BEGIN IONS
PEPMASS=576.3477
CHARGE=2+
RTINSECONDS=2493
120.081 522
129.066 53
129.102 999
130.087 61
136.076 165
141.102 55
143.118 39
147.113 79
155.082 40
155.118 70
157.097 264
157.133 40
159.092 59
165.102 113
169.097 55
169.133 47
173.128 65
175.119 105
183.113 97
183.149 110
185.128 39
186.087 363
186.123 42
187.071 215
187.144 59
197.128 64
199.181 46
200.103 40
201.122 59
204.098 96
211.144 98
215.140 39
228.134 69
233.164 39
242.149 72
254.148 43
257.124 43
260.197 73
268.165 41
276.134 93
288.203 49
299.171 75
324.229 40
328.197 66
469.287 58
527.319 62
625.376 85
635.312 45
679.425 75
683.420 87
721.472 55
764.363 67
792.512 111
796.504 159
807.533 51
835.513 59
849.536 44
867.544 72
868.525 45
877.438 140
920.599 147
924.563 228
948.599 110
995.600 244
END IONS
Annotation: 204.098 y2, 527.319 y5, 683.420 y6, 796.504 y7, 867.544 y8, 924.563 y9, 995.600 y10, 157.097 b2, 228.134 b3, 625.376 b7, 835.513 b9, 948.599 b10, 186.087 y2-H2O, 187.071 y2-NH3, 299.171 y3-H2O, 129.102 a2, 920.599 a10, 129.066 int. AG, 157.133 int. AL-CO, 183.149 int. PL-CO, 185.128 int. AL, 200.103 int. AGA, 211.144 int. PL, 242.149 int. LQ, 324.229 int. PLL
Suggested sequence: GVAGALRPLLQG (99%)
Mass error: -1.2 ppm
Intensity explained: 56%
Backbone bonds with an ion: 8 of 11
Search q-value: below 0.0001
Protein match: Cytochrome b-c1 complex subunit Rieske, mitochondrial (Uqcrfs1, Q9CR68)
Measured neutral mass: 1150.681 Da
Peptide ends: one end was not made by the enzyme

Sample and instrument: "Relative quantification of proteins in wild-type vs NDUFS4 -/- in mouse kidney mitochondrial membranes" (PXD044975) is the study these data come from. Material from Mus musculus was analysed. Sample conditions: material: kidney mitochondrial membranes; genotype: wild type; health: healthy; time: age 4-5 weeks. The protease used was trypsin. The peptide ions were fragmented by HCD; the mass spectrometer was Q Exactive HF.